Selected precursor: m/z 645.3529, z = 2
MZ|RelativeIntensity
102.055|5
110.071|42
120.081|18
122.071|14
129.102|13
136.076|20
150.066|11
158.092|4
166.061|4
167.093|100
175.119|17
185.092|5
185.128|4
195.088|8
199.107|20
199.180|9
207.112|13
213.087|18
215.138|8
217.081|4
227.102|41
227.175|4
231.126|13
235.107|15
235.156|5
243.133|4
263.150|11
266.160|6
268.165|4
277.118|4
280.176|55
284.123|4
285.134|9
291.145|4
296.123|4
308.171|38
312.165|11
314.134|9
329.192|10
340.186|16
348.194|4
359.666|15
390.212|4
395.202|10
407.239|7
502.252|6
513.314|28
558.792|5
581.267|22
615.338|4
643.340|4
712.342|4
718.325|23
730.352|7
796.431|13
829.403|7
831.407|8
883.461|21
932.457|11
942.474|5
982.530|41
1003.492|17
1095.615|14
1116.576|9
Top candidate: H[Carbamidomethyl]LVSPADALPGR
Posterior probability: 50%
Alternatives: [Carbamidomethyl]-HLVSPADALPGR (40%)
Protein's organism: Escherichia coli | Measured neutral mass: 1288.691 Da
Annotated peaks for the first candidate: 110.07: imm(H); 158.09: y1-NH3+; 167.09: a1+; 175.12: y1+; 185.09: internal SP; 185.13: internal AL; 268.17: internal LPG; 280.18: a2+; 284.12: internal PAD; 308.17: b2+; 312.17: y3-NH3+; 329.19: y3+; 407.24: b3+; 513.31: y5+; 796.43: y8+; 883.46: y9+; 982.53: y10+; 1095.62: y11+

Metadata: Species: Escherichia coli. Proteolysis: trypsin. MS instrument: Q Exactive | fragmentation: HCD.